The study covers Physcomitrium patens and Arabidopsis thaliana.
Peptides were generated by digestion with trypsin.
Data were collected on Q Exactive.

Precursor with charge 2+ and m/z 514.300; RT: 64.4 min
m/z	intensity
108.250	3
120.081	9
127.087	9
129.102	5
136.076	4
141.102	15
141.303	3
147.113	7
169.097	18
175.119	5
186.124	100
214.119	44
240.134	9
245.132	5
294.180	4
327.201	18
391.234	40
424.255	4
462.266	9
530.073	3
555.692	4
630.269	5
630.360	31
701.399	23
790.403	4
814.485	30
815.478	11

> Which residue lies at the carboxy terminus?
The residue is lysine (K).

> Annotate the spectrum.
- 147.11: y1
- 294.18: y2
- 391.23: y3
- 462.27: y4
- 630.36: y6
- 701.40: y7
- 814.49: y8
- 214.12: b2
- 327.20: b3
- 129.10: y1-H2O
- 186.12: a2
- 141.10: int AP-CO
- 169.10: int AP
- 240.13: int APA
- 120.08: imm F

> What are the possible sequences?
NVLAPAAPFK 99%

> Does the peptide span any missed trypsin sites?
Missed cleavages: none.

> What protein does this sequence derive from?
assimilatory sulfite reductase (ferredoxin) (LOC112281345, A0A2K1KLS5, Physcomitrium patens), residues 193 to 202.